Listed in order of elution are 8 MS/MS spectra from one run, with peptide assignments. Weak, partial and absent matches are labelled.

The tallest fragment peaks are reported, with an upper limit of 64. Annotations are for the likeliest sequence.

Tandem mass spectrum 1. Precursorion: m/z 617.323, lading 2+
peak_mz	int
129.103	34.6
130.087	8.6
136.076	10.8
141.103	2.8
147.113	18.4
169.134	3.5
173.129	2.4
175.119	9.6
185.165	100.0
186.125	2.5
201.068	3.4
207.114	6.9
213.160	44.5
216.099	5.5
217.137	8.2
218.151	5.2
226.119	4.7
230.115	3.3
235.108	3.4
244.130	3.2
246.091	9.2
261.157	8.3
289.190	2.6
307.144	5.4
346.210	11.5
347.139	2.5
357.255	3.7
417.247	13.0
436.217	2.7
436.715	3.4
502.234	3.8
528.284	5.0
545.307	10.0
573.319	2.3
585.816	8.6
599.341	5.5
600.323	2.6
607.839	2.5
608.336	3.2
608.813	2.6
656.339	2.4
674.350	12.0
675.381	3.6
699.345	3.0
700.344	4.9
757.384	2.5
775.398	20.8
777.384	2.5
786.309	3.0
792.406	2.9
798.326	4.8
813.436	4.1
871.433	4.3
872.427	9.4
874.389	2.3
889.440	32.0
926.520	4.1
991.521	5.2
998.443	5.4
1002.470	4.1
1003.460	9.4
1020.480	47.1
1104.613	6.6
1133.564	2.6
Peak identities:
  147.113 y1 +K
  218.151 y2 +A
  289.190 y3 +A
  346.210 y4 +G
  417.247 y5 +A
  545.307 y6 +Q
  674.350 y7 +E
  775.398 y8 +T
  889.440 y9 +N
  1020.480 y10 +M
  1133.564 y11 +I
  213.160 b2 +VI
  129.103 y1-18
  130.087 y1-17
  528.284 y6-17
  656.339 y7-18
  757.384 y8-18
  871.433 y9-18
  436.217 y9-18^2
  436.715 y9-17^2
  1002.470 y10-18
  1003.460 y10-17
  502.234 y10-17^2
  185.165 a2
  216.099 internal NT
  246.091 internal MN
  347.139 internal MNT
Interpretation: VIMNTEQAGAAK picked at isotope +1 [confident, 99%]
Intensity explained: 71%
Precursor neutral mass: 1232.631 Da (M+1 peak)

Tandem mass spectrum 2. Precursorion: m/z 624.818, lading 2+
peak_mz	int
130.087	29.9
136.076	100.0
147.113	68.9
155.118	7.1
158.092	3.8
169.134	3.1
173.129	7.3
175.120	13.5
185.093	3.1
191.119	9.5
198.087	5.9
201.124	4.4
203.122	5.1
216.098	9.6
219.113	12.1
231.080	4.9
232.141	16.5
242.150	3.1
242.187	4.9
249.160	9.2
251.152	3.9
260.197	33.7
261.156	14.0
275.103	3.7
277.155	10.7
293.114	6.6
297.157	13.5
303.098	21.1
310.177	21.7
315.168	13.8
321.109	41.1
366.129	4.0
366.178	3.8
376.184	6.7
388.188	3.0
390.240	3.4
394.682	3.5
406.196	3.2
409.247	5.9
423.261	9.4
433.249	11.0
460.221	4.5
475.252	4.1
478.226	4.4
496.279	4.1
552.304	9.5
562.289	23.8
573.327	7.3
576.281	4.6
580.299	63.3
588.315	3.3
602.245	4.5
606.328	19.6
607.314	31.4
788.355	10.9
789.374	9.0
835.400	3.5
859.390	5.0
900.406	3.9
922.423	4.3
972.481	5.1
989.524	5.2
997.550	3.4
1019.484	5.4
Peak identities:
  147.113 y1 +K
  261.156 y2 +N
  376.184 y3 +N(deam)
  475.252 y4 +V
  789.374 y7 +NAE
  219.113 b2 +FA
  130.087 y1-17
  900.406 y8-17
  191.119 a2
Interpretation: FALQNAEVN(deam)NK [leaning, 75%] or FALQNAEVNN(deam)K [doubtful, 10%]
Protein: Uncharacterized protein (101744296, A0A8R2AY27)
Position in protein: 204-214
Precursor neutral mass: 1247.621 Da

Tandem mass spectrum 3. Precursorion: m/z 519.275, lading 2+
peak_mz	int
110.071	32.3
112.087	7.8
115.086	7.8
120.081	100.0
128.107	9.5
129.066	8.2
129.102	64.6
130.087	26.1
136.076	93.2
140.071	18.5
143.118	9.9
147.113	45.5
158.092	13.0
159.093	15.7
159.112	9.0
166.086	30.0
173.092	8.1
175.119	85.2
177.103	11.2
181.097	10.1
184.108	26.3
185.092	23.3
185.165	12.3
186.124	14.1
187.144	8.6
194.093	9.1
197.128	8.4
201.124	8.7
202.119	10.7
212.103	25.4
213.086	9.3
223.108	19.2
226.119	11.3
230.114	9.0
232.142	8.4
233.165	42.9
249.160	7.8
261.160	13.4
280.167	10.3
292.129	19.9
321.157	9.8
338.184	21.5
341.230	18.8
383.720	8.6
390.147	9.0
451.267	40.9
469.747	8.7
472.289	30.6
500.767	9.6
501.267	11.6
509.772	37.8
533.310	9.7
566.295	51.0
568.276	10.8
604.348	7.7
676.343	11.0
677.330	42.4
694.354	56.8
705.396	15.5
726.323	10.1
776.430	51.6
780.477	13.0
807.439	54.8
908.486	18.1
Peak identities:
  175.119 y1 +R
  338.184 y2 +Y
  451.267 y3 +L
  566.295 y4 +D
  694.354 y5 +Q
  807.439 y6 +L
  908.486 y7 +T
  230.114 b2 +QT
  158.092 y1-17
  321.157 y2-17
  676.343 y5-18
  677.330 y5-17
  212.103 b2-18
  213.086 b2-17
  568.276 b5-18
  202.119 a2
  509.772 precursor-18^2
  112.087 imm. R-17
  136.076 imm. Y
Interpretation: QTLQDLYR picked at isotope +1 [confident, 99%]
Intensity explained: 42%
Protein: Guanine nucleotide-binding protein-like 3 homolog (101736688, A0A8R2AU95)
Position in protein: 364-371
Precursor neutral mass: 1036.535 Da (M+1 peak)

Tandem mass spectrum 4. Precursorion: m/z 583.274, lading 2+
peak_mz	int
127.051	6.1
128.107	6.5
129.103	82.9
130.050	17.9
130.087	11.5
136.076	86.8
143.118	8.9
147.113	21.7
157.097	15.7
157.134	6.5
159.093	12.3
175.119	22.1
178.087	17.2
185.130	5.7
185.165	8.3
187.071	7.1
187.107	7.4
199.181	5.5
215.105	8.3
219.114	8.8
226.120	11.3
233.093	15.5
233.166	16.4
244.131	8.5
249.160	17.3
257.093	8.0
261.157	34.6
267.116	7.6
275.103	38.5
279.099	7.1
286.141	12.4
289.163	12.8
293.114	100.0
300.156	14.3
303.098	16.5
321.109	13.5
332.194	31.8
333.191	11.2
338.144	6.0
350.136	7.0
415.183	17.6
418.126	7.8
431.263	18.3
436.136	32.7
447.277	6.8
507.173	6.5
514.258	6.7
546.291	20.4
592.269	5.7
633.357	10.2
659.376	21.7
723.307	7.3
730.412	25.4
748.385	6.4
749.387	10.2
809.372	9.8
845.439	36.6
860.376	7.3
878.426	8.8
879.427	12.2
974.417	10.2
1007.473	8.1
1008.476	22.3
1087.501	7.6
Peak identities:
  147.113 y1 +K
  261.157 y2 +N
  332.194 y3 +A
  431.263 y4 +V
  546.291 y5 +D
  659.376 y6 +L
  730.412 y7 +A
  845.439 y8 +D
  321.109 b2 +(ac)-DY
  436.136 b3 +D
  507.173 b4 +A
  129.103 y1-18
  130.087 y1-17
  244.131 y2-17
  303.098 b2-18
  418.126 b3-18
  130.050 a1
  293.114 a2
  157.134 internal AL-28
  185.130 internal AL
  187.071 internal DA
  187.107 internal DV-28
  215.105 internal DV
  279.099 internal YD
  286.141 internal DVA
  300.156 internal DAL
  350.136 internal YDA
  415.183 internal DALD
  136.076 imm. Y
Interpretation: (ac)-DYDALDVANK [leaning, 70%]
Precursor neutral mass: 1164.533 Da

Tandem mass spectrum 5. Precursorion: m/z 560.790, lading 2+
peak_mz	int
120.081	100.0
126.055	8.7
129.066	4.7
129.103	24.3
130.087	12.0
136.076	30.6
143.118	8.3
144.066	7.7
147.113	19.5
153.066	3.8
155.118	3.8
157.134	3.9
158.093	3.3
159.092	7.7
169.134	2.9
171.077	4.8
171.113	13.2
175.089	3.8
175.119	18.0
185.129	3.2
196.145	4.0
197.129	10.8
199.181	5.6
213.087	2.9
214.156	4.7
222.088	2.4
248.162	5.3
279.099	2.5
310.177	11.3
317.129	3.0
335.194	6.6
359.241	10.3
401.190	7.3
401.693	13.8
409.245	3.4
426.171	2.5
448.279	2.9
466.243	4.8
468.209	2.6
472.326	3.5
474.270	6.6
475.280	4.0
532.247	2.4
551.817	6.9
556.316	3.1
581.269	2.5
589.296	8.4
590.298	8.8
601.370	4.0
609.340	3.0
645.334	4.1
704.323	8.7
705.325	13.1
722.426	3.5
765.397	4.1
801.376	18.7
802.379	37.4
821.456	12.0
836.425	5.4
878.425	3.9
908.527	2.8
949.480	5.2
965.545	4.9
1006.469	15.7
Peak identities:
  147.113 y1 +K
  248.162 y2 +T
  335.194 y3 +S
  448.279 y4 +L
  878.425 y7 +EDW
  129.103 y1-18
  130.087 y1-17
  468.209 b4-18
  214.156 a2
  159.092 imm. W
Interpretation: QIEDWLSTK picked at isotope +1 [fairly confident, 85%]
Intensity explained: 15%
Precursor neutral mass: 1119.565 Da (M+1 peak)

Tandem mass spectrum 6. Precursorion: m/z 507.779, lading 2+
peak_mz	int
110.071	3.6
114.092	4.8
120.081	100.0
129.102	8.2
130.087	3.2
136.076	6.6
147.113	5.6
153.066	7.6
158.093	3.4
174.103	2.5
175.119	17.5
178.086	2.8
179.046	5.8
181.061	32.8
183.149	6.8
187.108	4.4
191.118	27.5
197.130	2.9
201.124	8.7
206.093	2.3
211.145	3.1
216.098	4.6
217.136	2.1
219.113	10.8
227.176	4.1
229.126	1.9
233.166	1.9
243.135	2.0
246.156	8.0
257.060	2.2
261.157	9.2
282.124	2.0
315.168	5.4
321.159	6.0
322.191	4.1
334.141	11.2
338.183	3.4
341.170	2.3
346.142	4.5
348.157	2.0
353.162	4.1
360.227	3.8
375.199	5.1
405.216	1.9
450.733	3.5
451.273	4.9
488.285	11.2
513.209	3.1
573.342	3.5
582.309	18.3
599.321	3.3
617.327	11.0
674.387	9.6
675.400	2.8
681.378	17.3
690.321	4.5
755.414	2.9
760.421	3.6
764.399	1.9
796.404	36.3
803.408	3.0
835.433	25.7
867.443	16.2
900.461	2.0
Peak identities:
  147.113 y1 +K
  261.157 y2 +N
  375.199 y3 +N
  690.321 y5 +WE
  803.408 y6 +L
  900.461 y7 +P
  450.733 y7^2
  211.145 b2 +IP
  867.443 b7
  129.102 y1-18
  130.087 y1-17
  183.149 a2
Interpretation: IPLWENNK picked at isotope +1 [leaning, 80%] or LPIWENNK picked at isotope +1 [doubtful, 10%]
Precursor neutral mass: 1013.543 Da (M+1 peak)

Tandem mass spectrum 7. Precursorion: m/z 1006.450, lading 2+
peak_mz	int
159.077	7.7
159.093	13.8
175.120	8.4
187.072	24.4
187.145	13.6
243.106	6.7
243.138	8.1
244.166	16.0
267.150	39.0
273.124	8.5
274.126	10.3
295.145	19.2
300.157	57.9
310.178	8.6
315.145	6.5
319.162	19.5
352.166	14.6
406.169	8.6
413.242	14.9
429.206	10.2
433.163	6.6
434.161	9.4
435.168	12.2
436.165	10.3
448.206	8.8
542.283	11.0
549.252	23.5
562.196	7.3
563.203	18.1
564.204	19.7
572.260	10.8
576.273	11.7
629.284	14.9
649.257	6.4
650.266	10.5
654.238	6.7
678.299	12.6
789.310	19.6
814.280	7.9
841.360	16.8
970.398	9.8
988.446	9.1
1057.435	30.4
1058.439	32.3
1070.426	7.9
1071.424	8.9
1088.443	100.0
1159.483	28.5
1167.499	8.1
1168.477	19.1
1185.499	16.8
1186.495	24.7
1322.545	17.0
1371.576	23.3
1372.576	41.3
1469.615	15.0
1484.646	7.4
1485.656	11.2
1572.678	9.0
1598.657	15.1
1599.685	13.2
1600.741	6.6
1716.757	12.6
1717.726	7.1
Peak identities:
  319.162 y3 +GDK
  448.206 y4 +E
  549.252 y5 +T
  678.299 y6 +E
  841.360 y7 +Y
  970.398 y8 +E
  1057.435 y9 +S
  1185.499 y10 +Q
  1371.576 y11 +W
  1484.646 y12 +L
  295.145 b2 +FF
  352.166 b3 +G
  1168.477 y10-17
  267.150 a2
  159.093 imm. W
  1058.439 y9 13C
  1186.495 y10 13C
  1372.576 y11 13C
  1485.656 y12 13C
Interpretation: FFGSSLWQSEYETEGDK picked at isotope +2 [confident, 99%]
Intensity explained: 37%
Protein: 10-formyltetrahydrofolate dehydrogenase (A0A8R2M4A7)
Position in protein: 271-287
Precursor neutral mass: 2010.885 Da (M+2 peak)

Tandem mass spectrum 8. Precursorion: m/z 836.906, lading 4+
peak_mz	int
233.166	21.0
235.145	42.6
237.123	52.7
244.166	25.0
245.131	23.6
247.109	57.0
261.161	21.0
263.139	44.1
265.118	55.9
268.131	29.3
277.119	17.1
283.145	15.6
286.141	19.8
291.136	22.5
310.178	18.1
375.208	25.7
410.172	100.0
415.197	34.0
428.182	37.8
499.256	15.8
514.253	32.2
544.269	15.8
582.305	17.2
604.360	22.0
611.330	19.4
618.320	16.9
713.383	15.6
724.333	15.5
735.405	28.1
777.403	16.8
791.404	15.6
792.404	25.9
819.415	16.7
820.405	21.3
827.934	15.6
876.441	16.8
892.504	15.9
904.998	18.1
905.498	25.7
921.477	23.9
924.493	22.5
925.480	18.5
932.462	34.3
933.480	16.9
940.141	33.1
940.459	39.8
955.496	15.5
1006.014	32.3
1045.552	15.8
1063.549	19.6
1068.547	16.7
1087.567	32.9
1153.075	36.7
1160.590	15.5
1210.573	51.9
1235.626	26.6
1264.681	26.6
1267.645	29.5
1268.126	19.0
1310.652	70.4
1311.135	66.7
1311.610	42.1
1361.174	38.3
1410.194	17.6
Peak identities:
  604.360 y4
  735.405 y5 +M
  921.477 y6 +W
  1068.547 y7 +F
  1264.681 y9 +PV
  955.496 y14^2
  1006.014 y15^2 +T
  1087.567 y16^2 +Y
  1153.075 y17^2 +M
  1210.573 y18^2 +D
  1310.652 y20^2 +SL
  1361.174 y21^2 +T
  940.141 y22^3 +P
  265.118 b2 +YT
  428.182 b3 +Y
  925.480 b8
  247.109 b2-18
  410.172 b3-18
  237.123 a2
  268.131 internal PTS-18
  286.141 internal PTS
  514.253 internal PTSLD
Interpretation: YTYVPTSLDMYTTC(cam)LRDPVFWMIMK(cam)R [tentative, 55%] or YTYVPTSLDMYTTC(cam)LRDPVFWMIM(cam)KR [doubtful, 15%]
Precursor neutral mass: 3343.595 Da

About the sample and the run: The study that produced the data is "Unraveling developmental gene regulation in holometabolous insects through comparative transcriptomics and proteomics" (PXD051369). Taxonomy: Bombyx mori. Digestion of the proteins employed trypsin. Instrument: Orbitrap Exploris 480, HCD.